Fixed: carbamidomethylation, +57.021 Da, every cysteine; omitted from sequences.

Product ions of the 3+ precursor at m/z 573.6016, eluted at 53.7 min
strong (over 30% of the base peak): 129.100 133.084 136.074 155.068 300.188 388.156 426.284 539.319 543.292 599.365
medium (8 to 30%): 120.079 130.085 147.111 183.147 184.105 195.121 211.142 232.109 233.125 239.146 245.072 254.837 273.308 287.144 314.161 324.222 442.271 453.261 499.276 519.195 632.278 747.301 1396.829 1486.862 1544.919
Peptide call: SYHMIDEDEPLLEK (prob. 98%)
Modified residues: none; Mass error: -2.3 ppm; Share of listed intensity explained: 39%; Bond coverage: 7 of 13; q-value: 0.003; Order not shown by the fragments: S1-H3, E7-E9, P10-L11, L12-E13
Marked peaks: 147.11 -> y1, 195.12 -> y3 2+, 599.37 -> y5, 300.19 -> y5 2+, 388.16 -> b3, 519.20 -> b4, 632.28 -> b5, 747.30 -> b6, 129.10 -> y1-H2O, 130.09 -> y1-NH3, 324.22 -> internal PLL, 453.26 -> internal EPLL, 136.07 -> imm. Y

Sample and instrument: The material is from Arabidopsis thaliana. Digestion was done with trypsin. MS instrument: Orbitrap Exploris 480 | fragmentation: HCD.